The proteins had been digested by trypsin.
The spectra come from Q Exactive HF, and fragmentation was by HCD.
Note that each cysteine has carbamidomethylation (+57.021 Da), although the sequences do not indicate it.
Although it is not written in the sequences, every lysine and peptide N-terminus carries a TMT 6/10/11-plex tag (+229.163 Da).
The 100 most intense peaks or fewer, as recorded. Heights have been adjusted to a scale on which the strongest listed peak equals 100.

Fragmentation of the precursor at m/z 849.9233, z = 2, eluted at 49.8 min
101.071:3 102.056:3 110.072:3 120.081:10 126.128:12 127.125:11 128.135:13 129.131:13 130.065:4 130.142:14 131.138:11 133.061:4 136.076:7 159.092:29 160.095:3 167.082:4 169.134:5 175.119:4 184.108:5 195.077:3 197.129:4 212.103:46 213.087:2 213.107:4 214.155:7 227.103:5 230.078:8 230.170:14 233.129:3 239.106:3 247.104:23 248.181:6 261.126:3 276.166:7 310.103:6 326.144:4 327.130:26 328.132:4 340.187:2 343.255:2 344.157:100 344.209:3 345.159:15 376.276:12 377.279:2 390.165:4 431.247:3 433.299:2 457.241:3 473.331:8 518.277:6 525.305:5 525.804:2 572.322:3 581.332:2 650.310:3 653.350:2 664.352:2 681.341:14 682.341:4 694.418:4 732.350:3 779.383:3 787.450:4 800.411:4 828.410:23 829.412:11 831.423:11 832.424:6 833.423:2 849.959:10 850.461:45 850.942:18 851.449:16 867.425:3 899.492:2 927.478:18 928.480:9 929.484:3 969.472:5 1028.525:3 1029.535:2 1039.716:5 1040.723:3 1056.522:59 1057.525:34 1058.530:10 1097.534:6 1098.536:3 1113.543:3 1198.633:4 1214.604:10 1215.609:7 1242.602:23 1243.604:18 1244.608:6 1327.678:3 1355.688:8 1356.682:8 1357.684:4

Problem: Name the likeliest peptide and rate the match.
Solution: NSSYFVEWIPNN - 99%

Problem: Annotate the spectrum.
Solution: 102.056 (Imm-E), 120.081 (Imm-F), 126.128 (reporter), 127.125 (reporter), 128.135 (reporter), 129.131 (reporter), 130.142 (reporter), 131.138 (reporter), 133.061 (y1), 136.076 (Imm-Y), 159.092 (Imm-W), 160.095 (Imm-W M+1), 184.108 (PN-28 internal), 212.103 (PN internal), 213.107 (PN internal M+1), 230.078 (y2-17), 230.170 (whole tag), 247.104 (y2), 326.144 (y3-18), 327.130 (y3-17), 328.132 (y3-17 M+1), 344.157 (y3), 345.159 (y3 M+1), 431.247 (b2), 457.241 (y4), 518.277 (b3), 653.350 (a4), 681.341 (b4), 682.341 (b4 M+1), 800.411 (a5), 828.410 (b5), 829.412 (b5 M+1), 927.478 (b6), 928.480 (b6 M+1), 929.484 (b6 M+2), 1028.525 (a7), 1029.535 (a7 M+1), 1056.522 (b7), 1057.525 (b7 M+1), 1058.530 (b7 M+2), 1214.604 (a8), 1215.609 (a8 M+1), 1242.602 (b8), 1243.604 (b8 M+1), 1244.608 (b8 M+2), 1355.688 (b9), 1356.682 (b9 M+1), 1357.684 (b9 M+2)

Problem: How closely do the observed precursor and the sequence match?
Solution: Calculated m/z 849.9199 implies an error of +4.0 ppm.

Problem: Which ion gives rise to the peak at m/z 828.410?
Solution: That peak, m/z 828.410, is b5: the first 5 residues (NSSYF), charge 1+.

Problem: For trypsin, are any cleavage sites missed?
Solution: No.